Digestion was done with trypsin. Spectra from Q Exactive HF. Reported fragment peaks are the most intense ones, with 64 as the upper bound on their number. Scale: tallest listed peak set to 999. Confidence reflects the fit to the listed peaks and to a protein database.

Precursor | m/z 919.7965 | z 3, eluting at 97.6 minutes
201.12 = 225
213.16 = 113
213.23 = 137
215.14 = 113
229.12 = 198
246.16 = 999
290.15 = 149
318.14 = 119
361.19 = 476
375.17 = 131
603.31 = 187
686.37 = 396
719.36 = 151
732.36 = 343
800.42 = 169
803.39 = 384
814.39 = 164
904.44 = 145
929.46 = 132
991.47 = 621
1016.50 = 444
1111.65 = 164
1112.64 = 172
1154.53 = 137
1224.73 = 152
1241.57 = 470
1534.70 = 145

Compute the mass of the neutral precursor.
2756.368 Da; that is (m/z − 1.00728) times 3.

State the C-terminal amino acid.
Arginine (R)

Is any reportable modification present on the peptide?
Modifications to report: none.

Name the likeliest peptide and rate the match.
EVIDKLIATGALYESYSTAEEIDAR
Match probability: 99%

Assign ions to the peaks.
- y2, 246.16
- y3, 361.19
- y5, 603.31
- y6, 732.36
- y7, 803.39
- y8, 904.44
- y9, 991.47
- y10, 1154.53
- y11, 1241.57
- b2, 229.12
- b11, 1111.65
- b12, 1224.73
- a2, 201.12
- int. VI, 213.16
- b11 isotope, 1112.64

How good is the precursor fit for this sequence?
theoretical_mz=919.7991; error=-2.9 ppm.

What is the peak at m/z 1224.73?
Ion b12 is the peak at m/z 1224.73: the first 12 residues (EVIDKLIATGAL), charge 1+.